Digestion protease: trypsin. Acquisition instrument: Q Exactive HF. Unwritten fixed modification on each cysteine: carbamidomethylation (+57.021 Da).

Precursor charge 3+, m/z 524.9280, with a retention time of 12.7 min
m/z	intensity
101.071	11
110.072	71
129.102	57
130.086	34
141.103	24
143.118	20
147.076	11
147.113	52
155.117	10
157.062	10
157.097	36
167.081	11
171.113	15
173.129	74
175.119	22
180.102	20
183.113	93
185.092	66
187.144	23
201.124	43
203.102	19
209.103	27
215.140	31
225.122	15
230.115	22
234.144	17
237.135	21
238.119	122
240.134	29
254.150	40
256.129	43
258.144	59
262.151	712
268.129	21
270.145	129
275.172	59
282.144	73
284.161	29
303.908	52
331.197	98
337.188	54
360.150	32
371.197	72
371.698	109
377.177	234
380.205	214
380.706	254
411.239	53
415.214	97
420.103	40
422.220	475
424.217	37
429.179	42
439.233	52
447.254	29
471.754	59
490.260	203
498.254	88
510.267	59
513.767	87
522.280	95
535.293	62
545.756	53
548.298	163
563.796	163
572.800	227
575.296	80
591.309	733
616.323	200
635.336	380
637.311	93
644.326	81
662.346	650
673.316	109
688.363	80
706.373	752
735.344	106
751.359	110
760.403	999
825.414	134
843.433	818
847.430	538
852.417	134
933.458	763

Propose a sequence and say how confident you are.
[-17.0265]-QGLM[+15.9949]TTVHASTATQK [0.99]

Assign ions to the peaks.
101.071 Q immonium, 110.072 H immonium, 129.102 y1-H2O, 130.086 y1-NH3, 147.113 y1, 180.102 y3-NH3^2, 254.150 a3, 258.144 y2-NH3, 275.172 y2, 282.144 b3, 422.220 y8^2, 429.179 b4, 439.233 int(TTVH), 447.254 y4, 471.754 y9^2, 513.767 y10-NH3^2, 522.280 y10^2, 563.796 y11-H2O^2, 572.800 y11^2, 635.336 y6, 637.311 y12-H2O^2, 688.363 y7-H2O, 706.373 y7, 825.414 y8-H2O, 843.433 y8

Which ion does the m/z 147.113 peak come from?
Ion y1 is the peak at m/z 147.113: the last residue (K), charge 1+.

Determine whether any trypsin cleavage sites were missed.
None present.